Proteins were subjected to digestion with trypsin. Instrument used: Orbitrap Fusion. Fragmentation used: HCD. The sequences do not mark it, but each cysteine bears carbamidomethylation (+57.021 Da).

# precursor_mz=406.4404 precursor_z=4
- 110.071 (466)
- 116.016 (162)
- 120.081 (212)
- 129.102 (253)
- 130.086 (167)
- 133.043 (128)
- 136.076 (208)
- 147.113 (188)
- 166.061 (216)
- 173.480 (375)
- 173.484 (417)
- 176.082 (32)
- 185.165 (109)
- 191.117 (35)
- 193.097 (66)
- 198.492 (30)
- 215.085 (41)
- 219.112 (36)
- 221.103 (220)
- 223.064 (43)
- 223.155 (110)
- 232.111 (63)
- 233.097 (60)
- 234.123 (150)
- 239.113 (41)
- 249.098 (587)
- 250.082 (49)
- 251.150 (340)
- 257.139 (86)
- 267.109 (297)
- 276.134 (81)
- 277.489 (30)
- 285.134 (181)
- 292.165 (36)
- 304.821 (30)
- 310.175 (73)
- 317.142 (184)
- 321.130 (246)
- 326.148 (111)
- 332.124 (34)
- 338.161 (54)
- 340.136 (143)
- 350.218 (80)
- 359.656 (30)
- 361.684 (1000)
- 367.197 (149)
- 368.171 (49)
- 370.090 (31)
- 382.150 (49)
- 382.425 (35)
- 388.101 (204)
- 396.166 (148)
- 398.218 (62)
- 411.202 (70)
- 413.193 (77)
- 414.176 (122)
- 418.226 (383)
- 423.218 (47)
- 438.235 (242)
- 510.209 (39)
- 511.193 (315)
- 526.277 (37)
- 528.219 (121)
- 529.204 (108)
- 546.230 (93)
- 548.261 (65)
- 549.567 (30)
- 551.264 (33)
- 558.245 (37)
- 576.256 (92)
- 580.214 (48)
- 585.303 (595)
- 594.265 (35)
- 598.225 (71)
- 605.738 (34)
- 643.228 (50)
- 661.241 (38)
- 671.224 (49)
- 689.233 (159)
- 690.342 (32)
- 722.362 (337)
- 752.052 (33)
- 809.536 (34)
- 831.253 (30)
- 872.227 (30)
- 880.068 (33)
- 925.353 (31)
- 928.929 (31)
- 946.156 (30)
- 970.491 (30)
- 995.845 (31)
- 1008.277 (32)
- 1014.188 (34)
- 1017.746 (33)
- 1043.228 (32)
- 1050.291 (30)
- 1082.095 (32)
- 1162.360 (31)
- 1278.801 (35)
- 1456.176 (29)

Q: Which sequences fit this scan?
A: EHFDCVIHFAGYK (firm)

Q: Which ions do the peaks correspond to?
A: 110.071 immonium H; 120.081 immonium F; 129.102 y1-18; 130.086 y1-17; 133.043 immonium C(cam); 136.076 immonium Y; 147.113 y1; 191.117 int(FA-28); 219.112 int(FA); 223.155 int(IH-28); 239.113 a2; 249.098 b2-18; 251.150 int(IH); 257.139 int(HF-28); 267.109 b2; 276.134 int(FAG); 285.134 int(HF); 292.165 y2-18; 310.175 y2; 350.218 int(VIH); 361.684 y6^2; 367.197 y3; 396.166 b3-18; 398.218 int(IHF); 413.193 int(HFAG); 414.176 b3; 418.226 y7^2; 438.235 y4; 511.193 b4-18; 529.204 b4; 585.303 y5; 661.241 a5; 671.224 b5-18; 689.233 b5; 722.362 y6

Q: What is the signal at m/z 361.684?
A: m/z 361.684 is assigned as y6^2, that is, the last 6 residues (HFAGYK), charge 2+.

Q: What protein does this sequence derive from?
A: UDP-glucose 4-epimerase (CHLRE_04g214502v5, A8J9S9), residues 80 to 92.

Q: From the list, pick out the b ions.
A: b2, b3, b4 and b5.

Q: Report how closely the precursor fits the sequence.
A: The error is -1.4 ppm relative to the theoretical m/z of 406.4410.